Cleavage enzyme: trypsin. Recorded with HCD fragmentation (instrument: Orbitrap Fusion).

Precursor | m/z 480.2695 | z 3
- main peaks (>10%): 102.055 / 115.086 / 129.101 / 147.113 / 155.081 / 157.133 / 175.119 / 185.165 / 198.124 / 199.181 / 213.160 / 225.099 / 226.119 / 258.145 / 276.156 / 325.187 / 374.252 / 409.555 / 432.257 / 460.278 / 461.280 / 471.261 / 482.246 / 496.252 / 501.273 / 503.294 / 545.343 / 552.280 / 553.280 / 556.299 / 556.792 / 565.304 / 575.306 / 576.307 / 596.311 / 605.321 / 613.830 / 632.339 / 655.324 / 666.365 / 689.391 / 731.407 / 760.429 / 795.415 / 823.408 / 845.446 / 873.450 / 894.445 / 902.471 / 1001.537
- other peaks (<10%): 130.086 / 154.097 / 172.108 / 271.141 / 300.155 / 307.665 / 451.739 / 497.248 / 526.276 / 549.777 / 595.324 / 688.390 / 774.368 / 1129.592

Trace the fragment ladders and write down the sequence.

At charge 3+, a precursor m/z of 480.2695 gives a neutral mass of 1437.787 Da.

y series read C-terminus first; origin at water plus a proton (19.018):
y1 147.113: +128.095 = K
y3 374.252: +227.139 = possibly A + R, or L/I + N, or Q + V (order not shown)
y4 503.294: +129.042 = E
y5 632.339: +129.045 = E
y6 731.407: +99.068 = V
y7 845.446: +114.039 = N
y8 902.471: +57.025 = G
y9 1001.537: +99.066 = V
y10 1129.592: +128.055 = Q
Step from the last y ion to MH+: 309.20 = residues not identified by this step

Sequence with mass gaps: (309.20 Da)QVGNVEE(227.139 Da)K.

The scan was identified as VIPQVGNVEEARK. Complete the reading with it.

VIP accounts for the 309.20 gap (calc. 309.205).
AR accounts for the 227.139 gap (calc. 227.138).
The peptide's calculated mass is 1437.794 Da.

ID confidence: almost certain, 99%
Ion assignments: 147.113 (y1), 374.252 (y3), 503.294 (y4), 632.339 (y5), 731.407 (y6), 845.446 (y7), 902.471 (y8), 451.739 (y8^2), 1001.537 (y9), 501.273 (y9^2), 1129.592 (y10), 565.304 (y10^2), 613.830 (y11^2), 409.555 (y11^3), 213.160 (b2), 129.101 (y1-H2O), 130.086 (y1-NH3), 307.665 (y5-H2O^2), 556.299 (y10-H2O^2), 556.792 (y10-NH3^2), 605.321 (y11-NH3^2), 185.165 (a2), 325.187 (int PQV), 496.252 (int PQVGN), 595.324 (int PQVGNV), 102.055 (imm E)
Probably mixed in: QAALDALEK, charge 2, m/z 479.76; its peaks: 271.141 (b3), 276.156 (y2), 460.278 (y4), 575.306 (y5), 688.390 (y6)